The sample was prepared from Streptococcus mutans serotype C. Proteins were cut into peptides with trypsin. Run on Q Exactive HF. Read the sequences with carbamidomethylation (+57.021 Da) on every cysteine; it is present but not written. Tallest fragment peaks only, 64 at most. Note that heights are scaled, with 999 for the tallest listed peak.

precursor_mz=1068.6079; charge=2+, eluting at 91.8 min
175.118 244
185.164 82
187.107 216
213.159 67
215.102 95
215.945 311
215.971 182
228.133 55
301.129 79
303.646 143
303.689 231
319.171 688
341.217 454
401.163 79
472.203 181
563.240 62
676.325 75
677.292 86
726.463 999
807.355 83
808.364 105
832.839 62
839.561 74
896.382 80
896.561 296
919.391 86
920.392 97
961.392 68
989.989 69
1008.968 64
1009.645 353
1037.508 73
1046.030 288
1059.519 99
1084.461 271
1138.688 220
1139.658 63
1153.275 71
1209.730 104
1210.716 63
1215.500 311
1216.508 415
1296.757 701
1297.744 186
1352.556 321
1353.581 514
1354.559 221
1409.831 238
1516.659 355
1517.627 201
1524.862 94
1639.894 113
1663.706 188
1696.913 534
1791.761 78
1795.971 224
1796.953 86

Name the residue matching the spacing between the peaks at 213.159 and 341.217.
Peak-to-peak difference 128.058; matches glutamine (Q), residue mass 128.059.

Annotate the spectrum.
y1 +R	175.118
y6	726.463
y8 +GI	896.561
y9 +L	1009.645
y10 +E	1138.688
y11 +A	1209.730
y12 +S	1296.757
y13 +I	1409.831
y14 +D	1524.862
y15 +D	1639.894
y16 +G	1696.913
y17 +V	1795.971
b2 +LV	213.159
b3 +Q	341.217
a2	185.164
internal VQ	228.133
internal GDDI	401.163

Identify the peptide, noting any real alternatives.
LVQVGDDISAELGIPIVNKR (very high)

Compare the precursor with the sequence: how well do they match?
The m/z should be 1068.6048 in theory, so the error is +2.9 ppm.

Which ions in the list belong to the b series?
b2 and b3.

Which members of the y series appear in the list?
y1, y6, y8, y9, y10, y11, y12, y13, y14, y15, y16 and y17.

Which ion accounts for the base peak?
The signal at m/z 726.463 is annotated y6: the last 6 residues (PIVNKR), charge 1+.